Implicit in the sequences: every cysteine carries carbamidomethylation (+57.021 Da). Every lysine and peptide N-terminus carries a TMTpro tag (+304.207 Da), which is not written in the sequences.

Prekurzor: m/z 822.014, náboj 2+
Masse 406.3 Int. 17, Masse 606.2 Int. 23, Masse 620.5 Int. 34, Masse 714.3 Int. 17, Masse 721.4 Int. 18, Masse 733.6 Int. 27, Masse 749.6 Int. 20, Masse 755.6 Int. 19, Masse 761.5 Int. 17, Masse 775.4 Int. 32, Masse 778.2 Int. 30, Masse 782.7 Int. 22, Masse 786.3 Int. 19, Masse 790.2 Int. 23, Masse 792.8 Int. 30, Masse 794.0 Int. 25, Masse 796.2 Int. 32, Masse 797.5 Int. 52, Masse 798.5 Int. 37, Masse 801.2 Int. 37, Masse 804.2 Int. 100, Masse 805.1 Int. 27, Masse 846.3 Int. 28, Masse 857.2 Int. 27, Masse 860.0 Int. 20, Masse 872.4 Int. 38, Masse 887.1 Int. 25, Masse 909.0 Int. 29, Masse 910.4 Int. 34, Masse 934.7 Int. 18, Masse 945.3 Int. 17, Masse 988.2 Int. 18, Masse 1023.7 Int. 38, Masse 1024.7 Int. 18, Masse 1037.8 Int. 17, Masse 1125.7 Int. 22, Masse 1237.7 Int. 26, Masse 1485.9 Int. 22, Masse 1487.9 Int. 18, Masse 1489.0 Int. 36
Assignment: TLTLLPLLANNR
Reliability: 90%
Close rivals: none in contention
PTMs: only the fixed ones; Intensity explained: 25%; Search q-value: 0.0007; From protein: S-arrestin (SAG, P10523); Protein's organism: Homo sapiens; Precursor neutral mass: 1642.013 Da
Identified fragments: b1 406.3 | b3 620.5 | b4 733.6 | y7 797.5 | b5 846.3 | y8 910.4 | y9 1023.7 | y9 iso1 1024.7 | y11 1237.7

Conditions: organism=Homo sapiens. Experimental condition: material: retina (macular punch inferior to fovea); mixed in multiplex: post-mortem interval 12 h and 18 h, 7 donors; fraction: high pH fraction 90% acetonitrile. The proteins underwent trypsin digestion. Tandem mass spectra were obtained on Orbitrap Eclipse by means of CID fragmentation. The fragment scans are low resolution (about ±0.5 m/z).